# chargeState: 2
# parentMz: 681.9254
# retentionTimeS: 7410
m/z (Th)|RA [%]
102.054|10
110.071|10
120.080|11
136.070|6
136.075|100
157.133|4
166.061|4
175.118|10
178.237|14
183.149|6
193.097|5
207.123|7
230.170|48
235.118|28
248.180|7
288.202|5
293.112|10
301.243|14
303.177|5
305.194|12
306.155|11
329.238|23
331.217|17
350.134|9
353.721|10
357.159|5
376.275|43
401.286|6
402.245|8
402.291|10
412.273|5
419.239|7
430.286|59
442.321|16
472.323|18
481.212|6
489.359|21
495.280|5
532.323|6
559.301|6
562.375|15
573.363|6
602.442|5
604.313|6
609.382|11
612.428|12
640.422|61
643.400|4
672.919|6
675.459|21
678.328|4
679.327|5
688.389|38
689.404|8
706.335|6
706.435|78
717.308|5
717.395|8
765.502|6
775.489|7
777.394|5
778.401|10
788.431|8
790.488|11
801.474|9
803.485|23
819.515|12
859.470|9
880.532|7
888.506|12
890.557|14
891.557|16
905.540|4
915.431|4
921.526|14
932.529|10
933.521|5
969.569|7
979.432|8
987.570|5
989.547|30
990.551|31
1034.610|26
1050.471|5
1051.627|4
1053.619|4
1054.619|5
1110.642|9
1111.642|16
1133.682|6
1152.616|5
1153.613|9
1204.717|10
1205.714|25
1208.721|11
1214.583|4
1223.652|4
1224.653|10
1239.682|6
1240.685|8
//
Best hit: (tmt)-VLMDISVK(tmt) 0.99
Modified residues: a TMT 6/10/11-plex tag on the N-terminus and a TMT 6/10/11-plex tag on K8
Chemical formula: C56[13C]8H113N11[15N]2O16S
Monoisotopic mass: 1361.8358 Da
Protein match: Phosphoacetylglucosamine mutase (PGM3, A0ABI7XBB7)
Protein positions: 105-112
Peak assignments: cleaved tag (230.170), a1 (301.243), b1 (329.238), y1 (376.275), b2 (442.321), y3 (562.375), b3 (573.363), precursor-H2O^2 (672.919), y4 (675.459), b4 (688.389), y5 (790.488), b5 (801.474), b6 (888.506), y6 (921.526), b7-H2O (969.569), b7 (987.570), y7 (1034.610)

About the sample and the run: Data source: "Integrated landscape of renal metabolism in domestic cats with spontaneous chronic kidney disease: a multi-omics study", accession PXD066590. The sample is from Felis catus. Protease for the digest: trypsin. Instrument used: Orbitrap Fusion Lumos.